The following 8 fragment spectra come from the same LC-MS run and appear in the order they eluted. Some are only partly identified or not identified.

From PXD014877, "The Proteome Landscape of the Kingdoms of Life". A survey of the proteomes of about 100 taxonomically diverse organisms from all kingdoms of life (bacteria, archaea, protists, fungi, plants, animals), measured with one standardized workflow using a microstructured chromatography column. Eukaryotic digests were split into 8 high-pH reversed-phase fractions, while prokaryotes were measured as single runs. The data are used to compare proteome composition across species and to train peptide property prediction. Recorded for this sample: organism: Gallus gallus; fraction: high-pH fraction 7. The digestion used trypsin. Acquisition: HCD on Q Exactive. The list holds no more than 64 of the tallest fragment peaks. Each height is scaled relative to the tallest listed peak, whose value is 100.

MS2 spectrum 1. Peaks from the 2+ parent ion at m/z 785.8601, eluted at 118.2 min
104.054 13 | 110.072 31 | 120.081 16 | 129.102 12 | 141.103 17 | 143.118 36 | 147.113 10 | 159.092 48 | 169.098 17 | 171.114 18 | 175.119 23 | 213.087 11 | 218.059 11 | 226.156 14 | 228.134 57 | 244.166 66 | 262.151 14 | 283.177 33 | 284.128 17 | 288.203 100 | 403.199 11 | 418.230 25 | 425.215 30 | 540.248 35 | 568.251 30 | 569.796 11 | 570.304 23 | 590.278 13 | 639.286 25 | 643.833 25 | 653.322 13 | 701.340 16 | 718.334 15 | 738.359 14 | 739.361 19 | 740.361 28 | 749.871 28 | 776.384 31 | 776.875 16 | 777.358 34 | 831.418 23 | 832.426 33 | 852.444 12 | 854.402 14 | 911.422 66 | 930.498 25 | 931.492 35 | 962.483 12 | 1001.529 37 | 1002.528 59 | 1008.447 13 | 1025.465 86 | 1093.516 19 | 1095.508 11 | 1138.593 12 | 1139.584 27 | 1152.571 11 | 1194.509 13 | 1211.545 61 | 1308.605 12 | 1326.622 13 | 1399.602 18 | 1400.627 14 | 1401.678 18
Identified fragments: y1 at 175.119 | y2 at 262.151 | y3 at 425.215 | y4 at 540.248 | y5 at 653.322 | y6 at 740.361 | y7 at 854.402 | y8 at 911.422 | y9 at 1025.465 | y10 at 1211.545 | y12 at 1399.602 | b2 at 171.114 | b3 at 228.134 | y9-NH3 at 1008.447 | y10-NH3 at 1194.509 | a2 at 143.118 | imm. M at 104.054 | imm. W at 159.092
Likeliest peptide: GIGMWNGNSLDYSR via the M+1 peak, probability 99%
Backbone bonds with an ion: 12 of 13 | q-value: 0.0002 | Species: Gallus gallus

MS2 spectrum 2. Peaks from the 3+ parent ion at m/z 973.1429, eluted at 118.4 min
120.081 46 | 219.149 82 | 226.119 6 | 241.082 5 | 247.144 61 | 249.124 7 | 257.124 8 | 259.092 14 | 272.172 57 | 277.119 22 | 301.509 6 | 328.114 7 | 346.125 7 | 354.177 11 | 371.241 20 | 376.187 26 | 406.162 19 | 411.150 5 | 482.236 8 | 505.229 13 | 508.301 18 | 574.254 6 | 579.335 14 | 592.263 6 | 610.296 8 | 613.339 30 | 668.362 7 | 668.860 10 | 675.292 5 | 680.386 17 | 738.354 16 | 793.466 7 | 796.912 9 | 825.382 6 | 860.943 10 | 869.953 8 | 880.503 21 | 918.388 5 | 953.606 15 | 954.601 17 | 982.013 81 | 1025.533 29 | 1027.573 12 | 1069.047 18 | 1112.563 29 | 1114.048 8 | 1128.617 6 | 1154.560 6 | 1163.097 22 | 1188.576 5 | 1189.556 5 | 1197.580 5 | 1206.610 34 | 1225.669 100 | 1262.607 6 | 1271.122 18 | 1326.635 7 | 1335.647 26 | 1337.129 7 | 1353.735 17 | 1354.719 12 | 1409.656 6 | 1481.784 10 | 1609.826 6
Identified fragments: y2 at 272.172 | y3 at 371.241 | y4 at 508.301 | y5 at 579.335 | y6 at 680.386 | y7 at 793.466 | y8 at 880.503 | y9 at 1027.573 | y10 at 1128.617 | y11 at 1225.669 | y11^2 at 613.339 | y12 at 1353.735 | y13 at 1481.784 | y17^2 at 982.013 | y18^2 at 1025.533 | y19^2 at 1069.047 | y20^2 at 1112.563 | y21^2 at 1163.097 | y22^2 at 1206.610 | y23^2 at 1271.122 | y24^2 at 1335.647 | b2 at 247.144 | b3 at 376.187 | b4 at 505.229 | b5 at 592.263 | y12-H2O^2 at 668.362 | y12-NH3^2 at 668.860 | y14-NH3^2 at 796.912 | y15-NH3^2 at 860.943 | y21-NH3^2 at 1154.560 | y23-NH3^2 at 1262.607 | y24-H2O^2 at 1326.635 | b5-H2O at 574.254 | b6-H2O at 675.292 | a2 at 219.149 | int. PQ at 226.119 | int. EE-H2O at 241.082 | int. TF at 249.124 | int. QQ at 257.124 | int. EE at 259.092 | int. FE at 277.119 | int. EES-H2O at 328.114 | int. EES at 346.125 | int. PQQ at 354.177 | int. FEE at 406.162 | int. PQQQ at 482.236 | int. PQQQQ at 610.296 | int. PQQQQQ at 738.354 | imm. F at 120.081
Likeliest peptide: VFEESTSSSPQQQQQPTFSLTAHVPR via the M+1 peak, probability 99%
Backbone bonds with an ion: 20 of 25 | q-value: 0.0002 | Species: Gallus gallus

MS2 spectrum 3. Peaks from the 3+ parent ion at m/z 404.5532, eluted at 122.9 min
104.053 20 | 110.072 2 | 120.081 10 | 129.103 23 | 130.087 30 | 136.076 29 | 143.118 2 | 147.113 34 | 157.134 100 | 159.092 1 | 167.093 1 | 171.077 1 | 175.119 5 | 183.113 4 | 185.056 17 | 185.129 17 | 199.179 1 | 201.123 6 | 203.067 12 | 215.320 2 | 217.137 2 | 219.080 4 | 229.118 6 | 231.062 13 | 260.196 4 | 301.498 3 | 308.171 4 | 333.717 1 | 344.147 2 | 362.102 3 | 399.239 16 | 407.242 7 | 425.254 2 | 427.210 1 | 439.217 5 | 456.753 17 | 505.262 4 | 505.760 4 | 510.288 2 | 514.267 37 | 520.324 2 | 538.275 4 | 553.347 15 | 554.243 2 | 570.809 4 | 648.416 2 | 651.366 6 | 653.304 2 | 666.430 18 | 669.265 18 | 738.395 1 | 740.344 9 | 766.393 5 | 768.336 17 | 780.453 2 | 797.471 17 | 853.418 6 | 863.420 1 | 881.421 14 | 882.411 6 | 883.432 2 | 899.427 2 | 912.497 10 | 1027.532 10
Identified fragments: y1 at 147.113 | y2 at 260.196 | y4 at 553.347 | y5 at 666.430 | y5^2 at 333.717 | y6 at 797.471 | y6^2 at 399.239 | y7 at 912.497 | y7^2 at 456.753 | y8 at 1027.532 | y8^2 at 514.267 | y9^2 at 570.809 | b2 at 185.129 | y1-H2O at 129.103 | y1-NH3 at 130.087 | y8-H2O^2 at 505.262 | a2 at 157.134 | int. LD-CO at 201.123 | int. DD-CO at 203.067 | int. LD at 229.118 | int. DD at 231.062 | int. IH(+57.02) at 308.171 | int. LDD at 344.147 | int. DDM at 362.102 | int. IH(+57.02)V at 407.242 | int. IH(+57.02)VL at 520.324 | int. DMIH(+57.02) at 554.243 | imm. M at 104.053 | imm. H at 110.072 | y8-H2O^2 iso1 at 505.760
Likeliest peptide: ALDDMIH(+57.02)VLK, probability 75%

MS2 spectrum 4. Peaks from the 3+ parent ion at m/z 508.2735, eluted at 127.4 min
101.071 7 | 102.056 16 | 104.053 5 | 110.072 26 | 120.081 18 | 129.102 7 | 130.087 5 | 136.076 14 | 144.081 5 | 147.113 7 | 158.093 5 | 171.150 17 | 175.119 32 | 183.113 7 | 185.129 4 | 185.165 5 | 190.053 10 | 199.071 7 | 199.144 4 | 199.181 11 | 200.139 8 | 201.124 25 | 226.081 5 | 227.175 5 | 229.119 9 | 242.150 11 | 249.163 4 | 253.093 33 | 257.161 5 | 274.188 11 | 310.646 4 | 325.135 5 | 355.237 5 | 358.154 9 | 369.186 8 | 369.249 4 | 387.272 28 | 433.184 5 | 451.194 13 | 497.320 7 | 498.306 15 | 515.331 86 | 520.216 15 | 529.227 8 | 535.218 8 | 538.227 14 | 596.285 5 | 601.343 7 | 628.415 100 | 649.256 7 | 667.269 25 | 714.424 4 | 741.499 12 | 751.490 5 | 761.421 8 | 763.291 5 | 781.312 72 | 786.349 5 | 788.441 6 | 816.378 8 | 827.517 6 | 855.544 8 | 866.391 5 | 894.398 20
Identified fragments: y1 at 175.119 | y2 at 274.188 | y3 at 387.272 | y4 at 515.331 | y5 at 628.415 | y6 at 741.499 | y7 at 855.544 | b2 at 253.093 | b4 at 451.194 | b5 at 538.227 | b6 at 667.269 | b7 at 781.312 | b8 at 894.398 | y1-NH3 at 158.093 | y2-NH3 at 257.161 | y4-H2O at 497.320 | y4-NH3 at 498.306 | b4-H2O at 433.184 | b5-H2O at 520.216 | b6-H2O at 649.256 | b6-H2O^2 at 325.135 | int. IL-CO at 199.181 | int. IL at 227.175 | int. LQ at 242.150 | int. ILQ at 355.237 | int. PTSEN at 529.227 | imm. Q at 101.071 | imm. E at 102.056 | imm. H at 110.072
Likeliest peptide: HDPTSENILQLVR via the M+1 peak, probability 99%
Backbone bonds with an ion: 10 of 12 | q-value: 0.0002 | Species: Gallus gallus

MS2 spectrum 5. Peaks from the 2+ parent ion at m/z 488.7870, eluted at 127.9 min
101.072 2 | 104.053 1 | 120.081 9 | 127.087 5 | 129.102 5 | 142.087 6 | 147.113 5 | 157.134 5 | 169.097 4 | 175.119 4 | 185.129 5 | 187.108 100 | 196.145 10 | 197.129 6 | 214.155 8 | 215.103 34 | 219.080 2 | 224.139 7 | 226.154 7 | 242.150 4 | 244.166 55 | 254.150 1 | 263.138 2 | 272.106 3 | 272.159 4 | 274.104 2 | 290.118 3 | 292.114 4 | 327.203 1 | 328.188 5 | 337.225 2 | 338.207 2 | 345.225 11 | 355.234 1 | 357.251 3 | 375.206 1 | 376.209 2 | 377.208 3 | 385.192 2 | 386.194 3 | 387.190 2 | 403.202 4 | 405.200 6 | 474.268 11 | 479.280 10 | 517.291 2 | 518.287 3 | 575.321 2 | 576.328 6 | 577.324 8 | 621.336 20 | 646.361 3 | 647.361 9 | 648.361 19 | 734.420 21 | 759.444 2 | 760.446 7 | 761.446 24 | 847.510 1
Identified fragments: y1 at 175.119 | y3 at 345.225 | y4 at 474.268 | y5 at 621.336 | y6 at 734.420 | y7 at 847.510 | b2 at 242.150 | b3 at 355.234 | b2-H2O at 224.139 | b3-H2O at 337.225 | b3-NH3 at 338.207 | a1 at 101.072 | a2 at 214.155 | parent-H2O^2 at 479.280 | imm. F at 120.081
Likeliest peptide: QLLFEGLR via the M+1 peak, probability 99%
Backbone bonds with an ion: 6 of 7 | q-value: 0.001

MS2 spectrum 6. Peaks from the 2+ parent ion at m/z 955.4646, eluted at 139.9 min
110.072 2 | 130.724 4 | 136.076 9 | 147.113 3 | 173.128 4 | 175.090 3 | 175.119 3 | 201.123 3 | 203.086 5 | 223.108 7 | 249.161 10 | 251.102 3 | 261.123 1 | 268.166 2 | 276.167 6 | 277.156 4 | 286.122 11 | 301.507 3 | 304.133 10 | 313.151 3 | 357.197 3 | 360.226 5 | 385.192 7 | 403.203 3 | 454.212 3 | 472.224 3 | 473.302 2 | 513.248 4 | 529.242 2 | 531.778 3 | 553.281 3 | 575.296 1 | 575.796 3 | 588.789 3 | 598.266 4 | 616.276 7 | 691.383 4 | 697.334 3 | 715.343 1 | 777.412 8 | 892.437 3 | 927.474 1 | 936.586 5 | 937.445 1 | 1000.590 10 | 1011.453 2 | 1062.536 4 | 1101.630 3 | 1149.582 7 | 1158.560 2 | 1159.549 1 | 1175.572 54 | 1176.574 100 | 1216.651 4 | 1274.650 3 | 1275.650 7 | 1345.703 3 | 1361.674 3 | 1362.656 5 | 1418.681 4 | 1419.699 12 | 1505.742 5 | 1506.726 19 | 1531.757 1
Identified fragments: y1 at 175.119 | y2 at 276.167 | y7 at 777.412 | y8 at 892.437 | y10 at 1175.572 | y11 at 1274.650 | y12 at 1361.674 | y13 at 1418.681 | y14 at 1505.742 | b2 at 203.086 | b3 at 304.133 | b4 at 403.203 | y10-NH3 at 1158.560 | b3-H2O at 286.122 | b4-H2O at 385.192 | b5-H2O at 472.224 | b6-H2O at 529.242 | b7-H2O at 616.276 | b8-H2O at 715.343 | a2 at 175.090 | y10 iso1 at 1176.574 | y11 iso1 at 1275.650
Likeliest peptide: AMTVSGSVPWDTSALETR via the M+2 peak, probability 99%
Backbone bonds with an ion: 11 of 17 | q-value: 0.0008 | Species: Gallus gallus

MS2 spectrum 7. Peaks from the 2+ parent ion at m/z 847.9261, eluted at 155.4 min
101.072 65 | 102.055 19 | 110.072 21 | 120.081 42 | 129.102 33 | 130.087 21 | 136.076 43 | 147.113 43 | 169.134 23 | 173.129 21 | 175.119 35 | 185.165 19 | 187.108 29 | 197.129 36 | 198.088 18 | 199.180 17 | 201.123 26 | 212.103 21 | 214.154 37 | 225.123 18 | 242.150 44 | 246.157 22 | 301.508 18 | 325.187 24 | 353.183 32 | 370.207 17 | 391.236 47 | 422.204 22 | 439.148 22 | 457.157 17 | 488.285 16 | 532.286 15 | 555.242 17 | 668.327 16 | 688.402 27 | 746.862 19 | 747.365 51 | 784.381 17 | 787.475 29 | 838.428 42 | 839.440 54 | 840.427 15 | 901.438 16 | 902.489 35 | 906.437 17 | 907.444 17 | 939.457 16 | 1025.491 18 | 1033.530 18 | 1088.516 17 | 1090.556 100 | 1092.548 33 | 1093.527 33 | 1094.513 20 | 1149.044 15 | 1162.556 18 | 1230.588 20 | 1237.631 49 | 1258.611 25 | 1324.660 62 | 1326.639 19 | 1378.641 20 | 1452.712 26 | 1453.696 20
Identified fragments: y1 at 175.119 | y2 at 246.157 | y4 at 488.285 | y6 at 688.402 | y7 at 787.475 | y8 at 902.489 | y9 at 1033.530 | y10 at 1090.556 | y11 at 1237.631 | y12 at 1324.660 | y13 at 1452.712 | b2 at 242.150 | b3 at 370.207 | b2-NH3 at 225.123 | b3-NH3 at 353.183 | a1 at 101.072 | a2 at 214.154 | parent-H2O^2 at 838.428 | int. VT-CO at 173.129 | int. VT at 201.123 | imm. E at 102.055 | imm. F at 120.081
Likeliest peptide: QLQSFGMDVTVLEAR via the M+1 peak, probability 55%; QLQ(+0.98)SFGMDVTVLEAR, probability 25%; Q(+0.98)LQSFGMDVTVLEAR, probability 10%
Species: Gallus gallus

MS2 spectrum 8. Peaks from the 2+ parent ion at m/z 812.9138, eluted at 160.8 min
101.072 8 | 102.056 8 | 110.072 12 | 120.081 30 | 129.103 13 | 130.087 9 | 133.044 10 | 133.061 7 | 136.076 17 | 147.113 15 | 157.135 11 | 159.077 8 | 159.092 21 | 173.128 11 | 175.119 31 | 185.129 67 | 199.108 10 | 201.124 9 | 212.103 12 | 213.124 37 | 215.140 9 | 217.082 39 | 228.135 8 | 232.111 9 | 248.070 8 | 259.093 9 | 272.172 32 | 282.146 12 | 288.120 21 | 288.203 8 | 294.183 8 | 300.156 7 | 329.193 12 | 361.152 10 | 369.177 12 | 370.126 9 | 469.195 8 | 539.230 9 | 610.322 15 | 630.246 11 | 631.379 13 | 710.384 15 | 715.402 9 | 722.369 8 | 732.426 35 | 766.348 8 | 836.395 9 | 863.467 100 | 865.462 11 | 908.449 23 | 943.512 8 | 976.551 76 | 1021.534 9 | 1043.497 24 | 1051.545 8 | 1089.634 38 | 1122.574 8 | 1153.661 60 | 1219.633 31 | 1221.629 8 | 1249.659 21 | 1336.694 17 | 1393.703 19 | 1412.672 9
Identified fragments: y1 at 175.119 | y2 at 288.203 | y5 at 631.379 | y6 at 732.426 | y7 at 863.467 | y8 at 976.551 | y9 at 1089.634 | y10 at 1249.659 | y11 at 1336.694 | b2 at 217.082 | b3 at 288.120 | y6-NH3 at 715.402 | int. SC(+57.02)L at 361.152 | imm. E at 102.056 | imm. C(cam) at 133.044
Likeliest peptide: TDASC(+57.02)LIMTTEILR via the M+1 peak, probability 90%
Backbone bonds with an ion: 10 of 13 | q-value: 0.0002 | Species: Gallus gallus